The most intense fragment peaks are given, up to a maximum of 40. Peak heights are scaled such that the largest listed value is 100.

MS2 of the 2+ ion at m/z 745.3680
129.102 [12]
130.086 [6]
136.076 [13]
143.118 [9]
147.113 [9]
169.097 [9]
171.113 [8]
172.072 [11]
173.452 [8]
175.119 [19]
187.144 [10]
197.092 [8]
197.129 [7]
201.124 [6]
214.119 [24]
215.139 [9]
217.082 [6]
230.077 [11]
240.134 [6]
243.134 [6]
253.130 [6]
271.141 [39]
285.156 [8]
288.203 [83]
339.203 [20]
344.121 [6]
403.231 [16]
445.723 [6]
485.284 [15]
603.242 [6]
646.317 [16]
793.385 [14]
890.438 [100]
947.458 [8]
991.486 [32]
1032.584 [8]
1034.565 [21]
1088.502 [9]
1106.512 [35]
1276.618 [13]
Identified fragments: 175.119 is y1, 288.203 is y2, 403.231 is y3, 646.317 is y6, 793.385 is y7, 890.438 is y8, 445.723 is y8++, 991.486 is y9, 1106.512 is y10, 1276.618 is y12, 214.119 is b2, 271.141 is b3, 1088.502 is y10-H2O, 197.092 is b2-NH3, 253.130 is b3-H2O, 143.118 is internal GL-CO, 171.113 is internal GL, 172.072 is internal NG, 217.082 is internal DT, 285.156 is internal NGL, 603.242 is internal PFGADD
Peptide candidates:
#1 VNGLDTPFGADDIR (high)
Mods: none
Chemical formula: C64H100N18O23
Monoisotopic mass: 1488.7209 Da
Share of listed intensity explained: 71%
Protein match: Citrate lyase subunit beta (citE, D5RB16)
Location: 71-84
Observed mass: 1488.721 Da

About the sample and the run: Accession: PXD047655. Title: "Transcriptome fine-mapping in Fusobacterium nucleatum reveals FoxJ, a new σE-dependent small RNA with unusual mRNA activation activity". The specimen is from Fusobacterium nucleatum subsp. nucleatum ATCC 23726. Sample conditions: strain: ATCC 23726; material: cells; genome: NZ_CP028109.1. Digestion of the proteins employed trypsin. Note that the data were acquired on Orbitrap Fusion with HCD fragmentation.